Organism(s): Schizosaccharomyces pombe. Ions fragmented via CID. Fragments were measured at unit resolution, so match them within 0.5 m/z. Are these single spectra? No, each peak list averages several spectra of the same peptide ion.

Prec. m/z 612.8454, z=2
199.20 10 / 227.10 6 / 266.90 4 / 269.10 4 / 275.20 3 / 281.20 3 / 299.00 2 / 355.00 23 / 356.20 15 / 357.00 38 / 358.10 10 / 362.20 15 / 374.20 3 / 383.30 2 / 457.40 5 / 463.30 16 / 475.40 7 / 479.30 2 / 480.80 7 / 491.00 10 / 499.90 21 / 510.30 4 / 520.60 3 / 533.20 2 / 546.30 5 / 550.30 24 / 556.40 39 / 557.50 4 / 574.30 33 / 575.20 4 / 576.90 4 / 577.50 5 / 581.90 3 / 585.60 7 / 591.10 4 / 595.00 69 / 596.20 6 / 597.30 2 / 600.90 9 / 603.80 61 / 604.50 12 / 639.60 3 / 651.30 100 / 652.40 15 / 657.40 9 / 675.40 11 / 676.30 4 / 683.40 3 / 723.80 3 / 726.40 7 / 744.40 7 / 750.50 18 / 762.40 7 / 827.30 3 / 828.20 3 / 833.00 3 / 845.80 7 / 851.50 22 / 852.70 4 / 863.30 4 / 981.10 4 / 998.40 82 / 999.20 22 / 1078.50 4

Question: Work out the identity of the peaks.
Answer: y2 at 275.20 | y3 at 362.20 | y4 at 463.30 | y5 at 550.30 | y6 at 651.30 | y7 at 750.50 | y8 at 851.50 | y9 at 998.40 | y9^2 at 499.90 | b2 at 227.10 | b3 at 374.20 | b4 at 475.40 | b5 at 574.30 | b6 at 675.40 | b7 at 762.40 | b10 at 1078.50 | y5-NH3 at 533.20 | y9-H2O^2 at 491.00 | b4-H2O at 457.40 | b6-H2O at 657.40 | b7-H2O at 744.40 | a2 at 199.20 | y10^2 or b5-H2O at 556.40 | parent-H2O^2 at 603.80 | b5 iso1 at 575.20 | y6 iso1 at 652.40 | b6 iso1 at 676.30

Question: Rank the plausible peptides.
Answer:
* LIFTVTSTSQK: 99%

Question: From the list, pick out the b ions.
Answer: b2, b3, b4, b5, b6, b7 and b10.